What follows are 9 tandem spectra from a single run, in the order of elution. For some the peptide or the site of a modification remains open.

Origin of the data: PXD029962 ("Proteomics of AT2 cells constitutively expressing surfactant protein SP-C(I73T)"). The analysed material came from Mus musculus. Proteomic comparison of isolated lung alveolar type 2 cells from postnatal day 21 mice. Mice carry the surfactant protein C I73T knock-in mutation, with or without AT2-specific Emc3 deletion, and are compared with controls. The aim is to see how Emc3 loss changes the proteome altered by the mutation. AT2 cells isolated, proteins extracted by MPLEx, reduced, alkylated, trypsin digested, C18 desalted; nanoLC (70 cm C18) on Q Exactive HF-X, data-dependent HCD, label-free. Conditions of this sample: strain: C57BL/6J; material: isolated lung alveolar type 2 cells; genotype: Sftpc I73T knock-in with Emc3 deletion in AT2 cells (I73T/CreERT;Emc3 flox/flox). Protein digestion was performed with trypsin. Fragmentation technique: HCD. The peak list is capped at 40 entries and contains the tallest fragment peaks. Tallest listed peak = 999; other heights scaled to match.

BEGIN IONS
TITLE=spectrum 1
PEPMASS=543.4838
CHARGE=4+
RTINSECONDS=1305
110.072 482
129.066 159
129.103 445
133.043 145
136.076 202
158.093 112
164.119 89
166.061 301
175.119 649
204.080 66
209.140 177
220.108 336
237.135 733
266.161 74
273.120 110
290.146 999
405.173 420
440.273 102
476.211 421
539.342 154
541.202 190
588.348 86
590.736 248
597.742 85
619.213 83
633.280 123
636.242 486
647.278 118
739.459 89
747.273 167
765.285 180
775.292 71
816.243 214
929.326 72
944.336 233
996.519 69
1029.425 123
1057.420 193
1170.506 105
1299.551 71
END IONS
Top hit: VHK(cam)EC(cam)C(cam)HGDLLEC(cam)ADDR (0.35) / VHKEC(cam)C(cam)H(cam)GDLLEC(cam)ADDR (0.30) / VHKE(cam)C(cam)C(cam)HGDLLEC(cam)ADDR (0.05)
These differ only in where the modification sits.
Assignments for the first candidate: 110.07: Imm-H; 133.04: Imm-C(cam); 158.09: y1-NH3+; 175.12: y1+; 209.14: a2+; 237.14: b2+; 273.12: y2-NH3+; 290.15: y2+; 405.17: y3+; 476.21: y4+; 590.74: b9++; 619.21: y5-NH3+; 636.24: y5+; 647.28: b10++; 747.27: y6-H2O+; 765.29: y6+

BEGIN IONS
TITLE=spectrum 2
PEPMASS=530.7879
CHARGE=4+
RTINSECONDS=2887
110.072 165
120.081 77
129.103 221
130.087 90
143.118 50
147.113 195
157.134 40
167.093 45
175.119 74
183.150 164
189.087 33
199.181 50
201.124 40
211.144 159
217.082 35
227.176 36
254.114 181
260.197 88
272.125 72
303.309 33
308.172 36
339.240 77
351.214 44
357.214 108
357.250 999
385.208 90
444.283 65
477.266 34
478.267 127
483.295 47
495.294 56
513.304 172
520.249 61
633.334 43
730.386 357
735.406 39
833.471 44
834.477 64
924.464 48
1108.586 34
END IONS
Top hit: PSKTNVSGGAIALGHPLGGSGSR (0.85)
Theoretical neutral mass: 2119.1134 Da
Mass error: +4.3 ppm
Residues the ladder does not order: P1-I11, A12-L13, G14-H15, G18-S22
Assignments: 110.07: Imm-H; 175.12: y1+; 520.25: y6+; 633.33: y7+; 730.39: y8+; 924.46: y10+; 1108.59: y12+

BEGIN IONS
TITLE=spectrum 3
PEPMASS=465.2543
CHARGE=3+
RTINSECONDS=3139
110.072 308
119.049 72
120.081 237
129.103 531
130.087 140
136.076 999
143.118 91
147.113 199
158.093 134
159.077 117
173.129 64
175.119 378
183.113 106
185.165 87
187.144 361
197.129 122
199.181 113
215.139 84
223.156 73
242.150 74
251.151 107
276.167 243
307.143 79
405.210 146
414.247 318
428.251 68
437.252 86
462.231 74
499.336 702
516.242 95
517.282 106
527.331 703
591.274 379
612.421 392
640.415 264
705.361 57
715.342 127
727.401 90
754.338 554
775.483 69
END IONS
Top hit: RISGLIYE(cam)ETR (0.55) / RISGLIYEE(cam)TR (0.20)
These differ only in where the modification sits.
Assignments for the first candidate: 136.08: Imm-Y; 158.09: y1-NH3+; 175.12: y1+; 276.17: y2+; 405.21: y3+; 414.25: b4+; 499.34: a5+; 527.33: b5+; 591.27: y4+; 612.42: a6+; 640.42: b6+; 754.34: y5+

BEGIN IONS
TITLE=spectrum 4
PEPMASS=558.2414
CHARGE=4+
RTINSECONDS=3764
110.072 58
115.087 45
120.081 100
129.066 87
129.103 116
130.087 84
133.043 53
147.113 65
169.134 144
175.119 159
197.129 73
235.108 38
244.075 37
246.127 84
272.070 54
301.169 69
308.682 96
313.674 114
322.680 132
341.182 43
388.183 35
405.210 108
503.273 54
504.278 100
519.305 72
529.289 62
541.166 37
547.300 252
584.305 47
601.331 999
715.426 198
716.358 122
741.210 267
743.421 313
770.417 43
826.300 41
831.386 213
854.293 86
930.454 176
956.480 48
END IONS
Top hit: EC(cam)C(cam)HGDLLEC(cam)ADDRAD(-h2o)LAK (0.15) / EC(cam)C(cam)HGDLLEC(cam)ADD(-h2o)RADLAK (0.15)
These differ only in where the modification sits.
Assignments for the first candidate: 110.07: Imm-H; 129.10: y1-H2O+; 130.09: y1-NH3+; 133.04: Imm-C(cam); 147.11: y1+; 272.07: b2-H2O+; 741.21: b6-H2O+; 770.42: y7+; 854.29: b7-H2O+; 956.48: y9+

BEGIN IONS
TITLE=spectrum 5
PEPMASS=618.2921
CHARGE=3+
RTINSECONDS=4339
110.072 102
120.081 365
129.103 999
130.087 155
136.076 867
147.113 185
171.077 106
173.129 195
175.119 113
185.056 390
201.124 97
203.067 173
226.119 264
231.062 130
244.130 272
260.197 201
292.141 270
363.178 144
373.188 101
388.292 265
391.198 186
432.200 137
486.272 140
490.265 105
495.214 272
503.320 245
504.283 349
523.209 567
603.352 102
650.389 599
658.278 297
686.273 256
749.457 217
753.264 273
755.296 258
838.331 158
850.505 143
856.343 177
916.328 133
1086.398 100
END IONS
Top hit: DDPH(cam)AC(cam)YSTVFDKLK (0.70)
Assignments: 110.07: Imm-H; 120.08: Imm-F; 129.10: y1-H2O+; 130.09: y1-NH3+; 136.08: Imm-Y; 147.11: y1+; 173.13: internal-TV-CO; 201.12: internal-TV; 203.07: a2+; 231.06: b2+; 244.13: internal-DK; 260.20: y2+; 292.14: internal-PH(cam); 363.18: internal-PH(cam)A; 388.29: y3+; 391.20: internal-FDK; 490.27: internal-VFDK; 503.32: y4+; 504.28: internal-FDKL; 523.21: internal-PH(cam)AC(cam); 650.39: y5+; 686.27: internal-PH(cam)AC(cam)Y; 749.46: y6+; 753.26: b6+; 850.51: y7+; 916.33: b7+; 1086.40: b9-H2O+

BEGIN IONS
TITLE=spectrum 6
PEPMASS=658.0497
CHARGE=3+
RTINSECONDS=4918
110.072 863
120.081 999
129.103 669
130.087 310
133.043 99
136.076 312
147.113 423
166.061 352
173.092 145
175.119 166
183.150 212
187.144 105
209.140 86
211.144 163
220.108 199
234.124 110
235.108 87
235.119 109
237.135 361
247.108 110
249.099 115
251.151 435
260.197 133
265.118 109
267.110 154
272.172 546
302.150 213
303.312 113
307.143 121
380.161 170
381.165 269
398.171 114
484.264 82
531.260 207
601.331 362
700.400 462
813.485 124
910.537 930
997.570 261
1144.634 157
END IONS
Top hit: KILGN(deam)KATFSPIVTVEPR via the M+1 peak (0.85)
Theoretical neutral mass: 1970.1201 Da
Residues the ladder does not order: K1-T8, T14-E16
Assignments: 120.08: Imm-F; 175.12: y1+; 272.17: y2+; 601.33: y5+; 700.40: y6+; 813.49: y7+; 910.54: y8+; 997.57: y9+; 1144.63: y10+

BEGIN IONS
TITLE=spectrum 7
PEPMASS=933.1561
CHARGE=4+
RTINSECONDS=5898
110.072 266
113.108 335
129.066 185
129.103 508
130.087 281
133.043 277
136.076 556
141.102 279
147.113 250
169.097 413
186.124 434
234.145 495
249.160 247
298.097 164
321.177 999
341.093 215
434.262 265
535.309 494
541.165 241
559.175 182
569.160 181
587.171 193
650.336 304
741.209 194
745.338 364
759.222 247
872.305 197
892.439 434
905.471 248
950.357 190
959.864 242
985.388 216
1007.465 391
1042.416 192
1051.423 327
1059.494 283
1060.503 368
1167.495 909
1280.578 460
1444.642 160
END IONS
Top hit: no confident match

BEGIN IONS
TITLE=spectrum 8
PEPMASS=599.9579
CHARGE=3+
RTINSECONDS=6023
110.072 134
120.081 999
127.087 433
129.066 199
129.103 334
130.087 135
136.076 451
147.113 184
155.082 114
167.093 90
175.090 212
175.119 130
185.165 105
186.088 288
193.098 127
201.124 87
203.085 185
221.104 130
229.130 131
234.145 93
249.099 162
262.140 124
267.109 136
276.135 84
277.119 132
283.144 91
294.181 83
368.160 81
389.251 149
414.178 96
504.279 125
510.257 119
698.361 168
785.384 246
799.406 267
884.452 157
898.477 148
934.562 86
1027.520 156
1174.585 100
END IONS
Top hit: GAGAFGYFEVTH(cam)DITR (0.75)
Assignments: 110.07: Imm-H; 120.08: Imm-F; 129.07: b2+; 136.08: Imm-Y; 175.12: y1+; 186.09: b3+; 201.12: internal-VT; 276.14: internal-GAF; 277.12: internal-FE; 368.16: internal-FGY; 389.25: y3+; 504.28: y4+; 698.36: y5+; 799.41: y6+; 898.48: y7+; 1027.52: y8+; 1174.59: y9+

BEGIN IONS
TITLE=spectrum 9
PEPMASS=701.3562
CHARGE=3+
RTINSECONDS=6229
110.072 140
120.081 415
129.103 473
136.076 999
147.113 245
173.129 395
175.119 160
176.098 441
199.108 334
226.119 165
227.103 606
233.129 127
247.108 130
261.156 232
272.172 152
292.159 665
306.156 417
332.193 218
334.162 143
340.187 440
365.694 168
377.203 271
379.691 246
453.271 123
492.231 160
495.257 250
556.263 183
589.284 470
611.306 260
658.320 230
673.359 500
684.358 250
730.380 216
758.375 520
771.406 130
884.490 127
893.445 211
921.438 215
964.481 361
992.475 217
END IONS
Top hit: (cam)-RHPYFYAPELLYYANK (0.40) / RH(cam)PYFYAPELLYYANK (0.35)
These differ only in where the modification sits.
Assignments for the first candidate: 110.07: Imm-H; 120.08: Imm-F; 129.10: y1-H2O+; 136.08: Imm-Y; 147.11: y1+; 176.10: b2++; 199.11: internal-PE-CO; 227.10: internal-PE; 261.16: y2+; 306.16: b4++; 332.19: y3+; 334.16: b2-NH3+; 340.19: internal-PEL; 379.69: b5++; 453.27: internal-PELL; 495.26: y4+; 611.31: b4+; 658.32: y5+; 730.38: a5+; 758.38: b5+; 771.41: y6+; 884.49: y7+; 893.45: a6+; 921.44: b6+; 964.48: a7+; 992.48: b7+